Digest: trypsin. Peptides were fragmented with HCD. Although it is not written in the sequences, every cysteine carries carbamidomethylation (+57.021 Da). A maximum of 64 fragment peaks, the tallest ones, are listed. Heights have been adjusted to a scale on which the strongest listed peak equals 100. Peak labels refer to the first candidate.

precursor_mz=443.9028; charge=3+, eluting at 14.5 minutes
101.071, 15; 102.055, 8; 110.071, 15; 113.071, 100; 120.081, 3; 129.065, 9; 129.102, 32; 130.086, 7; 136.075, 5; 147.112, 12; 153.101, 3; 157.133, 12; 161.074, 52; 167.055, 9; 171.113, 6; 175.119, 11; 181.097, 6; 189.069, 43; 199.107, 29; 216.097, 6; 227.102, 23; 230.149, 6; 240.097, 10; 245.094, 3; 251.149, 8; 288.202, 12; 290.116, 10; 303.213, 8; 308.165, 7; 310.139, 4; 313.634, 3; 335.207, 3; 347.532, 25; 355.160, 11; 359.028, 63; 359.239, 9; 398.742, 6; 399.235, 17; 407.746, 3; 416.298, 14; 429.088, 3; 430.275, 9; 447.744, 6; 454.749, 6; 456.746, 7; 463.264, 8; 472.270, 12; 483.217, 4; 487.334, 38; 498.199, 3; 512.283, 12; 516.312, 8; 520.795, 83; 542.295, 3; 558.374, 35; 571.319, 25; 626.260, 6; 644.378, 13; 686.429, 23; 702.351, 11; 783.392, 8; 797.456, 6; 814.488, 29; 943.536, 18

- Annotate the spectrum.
  y9^2 520.80
a2 161.07
b2 189.07
y4 487.33
y5 558.37
y1-H2O 129.10
y7 814.49
internal-TP 199.11
y9^3 347.53
y10^2 571.32
y6 686.43
internal-PE 227.10
y8 943.54
y7-NH3^2 399.24
imm Q 101.07
y3 416.30
y8^2 472.27
y9-NH3^2 512.28
y1 147.11
internal-PEQ 355.16
b3 290.12
imm E 102.06
y2 303.21
y8-H2O^2 463.26
y1-NH3 130.09
b6-H2O 626.26
internal-TP-H2O 181.10
y7-NH3 797.46
internal-TP-CO 171.11
internal-PEQQ 483.22
b5-H2O 498.20
y6-NH3^2 335.21
y7^2 407.75

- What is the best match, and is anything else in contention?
    GMTPEQQAAIRK - 99%